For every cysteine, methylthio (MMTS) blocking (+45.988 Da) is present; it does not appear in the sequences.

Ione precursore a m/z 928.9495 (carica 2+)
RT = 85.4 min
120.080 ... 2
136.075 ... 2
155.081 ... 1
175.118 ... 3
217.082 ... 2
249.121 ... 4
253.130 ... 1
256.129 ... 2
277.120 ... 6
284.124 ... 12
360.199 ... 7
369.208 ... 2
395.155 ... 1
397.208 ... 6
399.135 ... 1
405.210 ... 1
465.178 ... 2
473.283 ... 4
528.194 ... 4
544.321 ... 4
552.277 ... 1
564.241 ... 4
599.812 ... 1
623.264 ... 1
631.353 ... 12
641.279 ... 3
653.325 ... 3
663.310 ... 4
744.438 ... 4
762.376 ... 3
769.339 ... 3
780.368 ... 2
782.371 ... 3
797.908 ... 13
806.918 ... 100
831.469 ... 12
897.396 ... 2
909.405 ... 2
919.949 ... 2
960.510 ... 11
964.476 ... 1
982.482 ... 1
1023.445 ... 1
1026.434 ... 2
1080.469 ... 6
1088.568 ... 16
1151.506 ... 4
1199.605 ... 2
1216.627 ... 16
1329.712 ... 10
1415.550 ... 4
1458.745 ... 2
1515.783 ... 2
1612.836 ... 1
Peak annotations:
- 175.118: y1
- 360.199: y3
- 473.283: y4
- 544.321: y5
- 631.353: y6
- 744.438: y7
- 831.469: y8
- 960.510: y9
- 1088.568: y10
- 1216.627: y11
- 1329.712: y12
- 1458.745: y13
- 1515.783: y14
- 1612.836: y15
- 806.918: y15++
- 528.194: b5
- 641.279: b6
- 769.339: b7
- 897.396: b8
- 1026.434: b9
- 1199.605: y11-NH3
- 599.812: y11-H2O++
- 797.908: y15-H2O++
- 623.264: b6-H2O
- 217.082: a2
- 919.949: precursor-H2O++
- 155.081: int. PG
- 284.124: int. EPG
- 397.208: int. PGEL
- 653.325: int. PGELQQ
Leading candidate: DEPGELQQESISAINAR
Probability: 99%
Mods: none | Precursor mass error: -3.6 ppm | Cleavages seen: 14 of 16 | Measured neutral mass: 1855.884 Da

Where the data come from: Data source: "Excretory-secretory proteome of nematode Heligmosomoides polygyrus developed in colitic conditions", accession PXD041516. The sample analysed here came from Heligmosomoides polygyrus bakeri. Sample conditions: material: excretory-secretory products; time: L4 stage (6 days post infection). Protease: trypsin. These spectra were measured on LTQ Orbitrap Elite.